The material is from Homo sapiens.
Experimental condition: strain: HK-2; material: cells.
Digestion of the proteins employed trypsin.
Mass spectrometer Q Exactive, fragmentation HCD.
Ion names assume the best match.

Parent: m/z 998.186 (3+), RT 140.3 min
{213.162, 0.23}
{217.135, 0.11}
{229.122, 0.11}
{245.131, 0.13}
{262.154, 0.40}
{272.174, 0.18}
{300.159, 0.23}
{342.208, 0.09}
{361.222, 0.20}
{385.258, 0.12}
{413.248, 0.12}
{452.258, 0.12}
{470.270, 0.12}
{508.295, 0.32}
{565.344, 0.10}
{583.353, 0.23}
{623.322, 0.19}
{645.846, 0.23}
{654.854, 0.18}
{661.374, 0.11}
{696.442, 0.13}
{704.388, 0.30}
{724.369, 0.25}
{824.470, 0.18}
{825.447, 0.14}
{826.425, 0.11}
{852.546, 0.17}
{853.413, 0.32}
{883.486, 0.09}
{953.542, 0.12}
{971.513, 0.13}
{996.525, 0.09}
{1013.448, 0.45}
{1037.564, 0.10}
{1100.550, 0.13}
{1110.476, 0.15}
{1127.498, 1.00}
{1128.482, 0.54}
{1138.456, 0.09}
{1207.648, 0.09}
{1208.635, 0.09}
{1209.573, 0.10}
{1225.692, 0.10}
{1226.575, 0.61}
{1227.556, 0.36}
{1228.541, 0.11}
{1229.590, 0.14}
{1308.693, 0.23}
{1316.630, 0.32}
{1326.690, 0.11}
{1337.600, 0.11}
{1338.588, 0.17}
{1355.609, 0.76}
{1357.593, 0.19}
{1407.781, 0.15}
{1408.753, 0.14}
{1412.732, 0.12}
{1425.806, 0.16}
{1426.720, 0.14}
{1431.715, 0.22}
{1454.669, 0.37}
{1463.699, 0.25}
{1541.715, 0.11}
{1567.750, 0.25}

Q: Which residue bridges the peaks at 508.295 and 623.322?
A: The observed gap, 115.027, agrees with the residue mass of aspartate (D), 115.027.

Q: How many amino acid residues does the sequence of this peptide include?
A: The peptide is 27 residues long.

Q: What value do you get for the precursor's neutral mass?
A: That works out to 2991.536 Da: (m/z − 1.00728) × 3.

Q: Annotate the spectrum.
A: 262.154 y2 +SR, 361.222 y3 +V, 508.295 y4 +F, 623.322 y5 +D, 724.369 y6 +T, 853.413 y7 +E, 1013.448 y8 +C[+57.0215], 1127.498 y9 +N, 1226.575 y10 +V, 1355.609 y11 +E, 1454.669 y12 +V, 1567.750 y13 +L, 300.159 b3 +EGL, 413.248 b4 +I, 470.270 b5 +G, 583.353 b6 +L, 696.442 b7 +L, 953.542 b9 +QE, 1326.690 b13, 245.131 y2-NH3, 1110.476 y9-NH3, 1337.600 y11-H2O, 1338.588 y11-NH3, 452.258 b5-H2O, 565.344 b6-H2O, 1207.648 b12-H2O, 1208.635 b12-NH3, 1308.693 b13-H2O, 1407.781 b14-H2O, 1408.753 b14-NH3, 213.162 internal-VL, 229.122 internal-VE, 342.208 internal-LVE

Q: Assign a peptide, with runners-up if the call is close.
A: EGLIGLLQEGNTTVLVEVNC[+57.0215]ETDFVSR
ID confidence: 0.99

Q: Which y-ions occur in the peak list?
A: y2, y3, y4, y5, y6, y7, y8, y9, y10, y11, y12 and y13.

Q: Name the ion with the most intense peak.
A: It is y9 at m/z 1127.498: the last 9 residues (NCETDFVSR), charge 1+.